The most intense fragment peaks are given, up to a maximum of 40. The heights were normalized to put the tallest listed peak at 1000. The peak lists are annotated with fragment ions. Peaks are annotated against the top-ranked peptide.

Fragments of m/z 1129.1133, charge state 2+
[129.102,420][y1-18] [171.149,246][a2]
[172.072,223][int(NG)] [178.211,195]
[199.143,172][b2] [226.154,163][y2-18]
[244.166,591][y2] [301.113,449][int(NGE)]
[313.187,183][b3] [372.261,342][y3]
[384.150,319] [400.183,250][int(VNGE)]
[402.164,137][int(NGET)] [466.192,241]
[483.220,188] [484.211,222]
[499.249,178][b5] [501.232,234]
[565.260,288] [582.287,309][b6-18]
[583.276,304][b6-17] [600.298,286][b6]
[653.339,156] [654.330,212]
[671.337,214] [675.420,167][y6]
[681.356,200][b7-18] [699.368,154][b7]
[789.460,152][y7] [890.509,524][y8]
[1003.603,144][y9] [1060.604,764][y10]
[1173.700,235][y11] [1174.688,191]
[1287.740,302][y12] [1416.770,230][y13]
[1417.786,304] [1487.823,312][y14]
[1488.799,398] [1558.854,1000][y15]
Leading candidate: VVNGETVAAENLGITNGFVKPK - 0.99
PTMs: none | Formula: C100H165N27O32 | Mass error: +0.3 ppm | Bond coverage: 16 of 21 | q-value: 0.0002 | Neutral mass: 2256.212 Da | Stretches of unproven order: G4-E5, G17-V19, P21-K22

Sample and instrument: Digestion protease: trypsin. The data come from Orbitrap Fusion Lumos.